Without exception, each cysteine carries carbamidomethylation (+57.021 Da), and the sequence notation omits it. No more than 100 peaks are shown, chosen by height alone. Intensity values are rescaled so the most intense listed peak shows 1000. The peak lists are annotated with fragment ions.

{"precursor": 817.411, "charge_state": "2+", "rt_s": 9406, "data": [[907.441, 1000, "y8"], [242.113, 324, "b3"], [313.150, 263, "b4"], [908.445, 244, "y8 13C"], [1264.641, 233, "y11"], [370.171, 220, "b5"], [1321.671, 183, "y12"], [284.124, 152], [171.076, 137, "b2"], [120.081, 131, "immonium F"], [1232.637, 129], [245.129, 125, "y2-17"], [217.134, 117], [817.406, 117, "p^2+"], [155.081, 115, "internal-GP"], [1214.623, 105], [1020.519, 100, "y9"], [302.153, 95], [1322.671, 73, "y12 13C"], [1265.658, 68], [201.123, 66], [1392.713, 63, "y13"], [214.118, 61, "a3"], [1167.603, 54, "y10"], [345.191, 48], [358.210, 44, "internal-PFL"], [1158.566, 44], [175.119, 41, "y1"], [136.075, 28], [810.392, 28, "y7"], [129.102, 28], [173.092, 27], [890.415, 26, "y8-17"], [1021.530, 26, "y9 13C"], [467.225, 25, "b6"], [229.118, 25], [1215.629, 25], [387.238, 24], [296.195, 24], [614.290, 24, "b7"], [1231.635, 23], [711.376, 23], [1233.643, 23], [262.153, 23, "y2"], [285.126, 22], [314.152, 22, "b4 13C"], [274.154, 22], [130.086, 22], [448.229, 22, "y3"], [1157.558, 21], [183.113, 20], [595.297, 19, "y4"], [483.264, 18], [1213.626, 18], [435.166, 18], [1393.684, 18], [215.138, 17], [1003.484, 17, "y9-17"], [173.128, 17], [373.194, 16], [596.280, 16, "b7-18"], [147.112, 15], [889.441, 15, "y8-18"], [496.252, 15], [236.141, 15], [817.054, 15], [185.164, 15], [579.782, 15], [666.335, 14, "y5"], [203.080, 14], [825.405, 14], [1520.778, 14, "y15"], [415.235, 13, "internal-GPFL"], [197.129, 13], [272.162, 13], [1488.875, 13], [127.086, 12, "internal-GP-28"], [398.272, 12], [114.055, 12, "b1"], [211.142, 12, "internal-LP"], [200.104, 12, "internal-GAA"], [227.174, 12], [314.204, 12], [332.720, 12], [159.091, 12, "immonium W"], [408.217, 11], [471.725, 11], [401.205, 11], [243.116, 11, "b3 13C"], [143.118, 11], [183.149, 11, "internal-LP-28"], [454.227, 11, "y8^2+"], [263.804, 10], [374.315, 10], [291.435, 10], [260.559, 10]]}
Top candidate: [+42.0106]-AGAAGPFLPGSAFWSR - 99%
Modified residues: acetylation on the N-terminus | Molecular formula: C77H108N20O20 | Theoretical neutral mass: 1632.8049 Da | Intensity explained: 71% | Bonds covered: 14 of 15 | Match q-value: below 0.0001 | Precursor neutral mass: 1632.807 Da

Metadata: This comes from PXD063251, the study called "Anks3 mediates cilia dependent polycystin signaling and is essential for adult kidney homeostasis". The sample analysed here came from Mus musculus. Recorded for this sample: strain: Pkd1 flox/flox; Pax8rtTA; TetOCre; material: primary kidney cell culture; extract: anti-Anks3 immunoprecipitate, 75 kDa gel band. Digestion of the proteins employed trypsin. Mass spectrometer used: Q Exactive Plus.